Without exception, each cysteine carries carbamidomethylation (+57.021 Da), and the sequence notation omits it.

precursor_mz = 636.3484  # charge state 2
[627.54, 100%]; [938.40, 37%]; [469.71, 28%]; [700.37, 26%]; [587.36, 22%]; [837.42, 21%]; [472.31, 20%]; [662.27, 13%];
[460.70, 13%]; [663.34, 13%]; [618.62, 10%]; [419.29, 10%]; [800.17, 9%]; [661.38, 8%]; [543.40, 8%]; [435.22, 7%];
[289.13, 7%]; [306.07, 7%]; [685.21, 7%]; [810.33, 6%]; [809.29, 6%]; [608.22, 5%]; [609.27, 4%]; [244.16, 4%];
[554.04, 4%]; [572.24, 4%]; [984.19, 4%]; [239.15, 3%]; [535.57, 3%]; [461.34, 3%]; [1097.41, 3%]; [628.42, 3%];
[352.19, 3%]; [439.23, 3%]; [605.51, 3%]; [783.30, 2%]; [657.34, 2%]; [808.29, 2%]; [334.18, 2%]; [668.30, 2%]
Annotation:
- 306.07: a2
- 334.18: b2
- 419.29: y7^2
- 435.22: b3
- 460.70: y8-18^2
- 469.71: y8^2
- 472.31: y4
- 543.40: y9^2
- 572.24: b4
- 587.36: y5
- 627.54: p-18^2
- 657.34: a5
- 685.21: b5
- 700.37: y6
- 800.17: b6
- 837.42: y7
- 938.40: y8
- 1097.41: b9
Proposed peptide: WFTHIDALLR, 99%
Mods: none
Formula: C61H90N16O14
Calculated monoisotopic mass: 1270.6822 Da
Mass error: +0.0 ppm
Explained intensity: 74%
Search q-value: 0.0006
Order not fixed by the main ion series: A7-L9

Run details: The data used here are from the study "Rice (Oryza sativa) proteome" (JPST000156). In terms of species, the sample is from Oryza sativa. Sample conditions: material: undifferentiated cultured cells; extract: tryptic digest. Digestion of the proteins employed trypsin. Mass spectrometer: LTQ Orbitrap. MS2 resolution: low (0.5 m/z tolerance).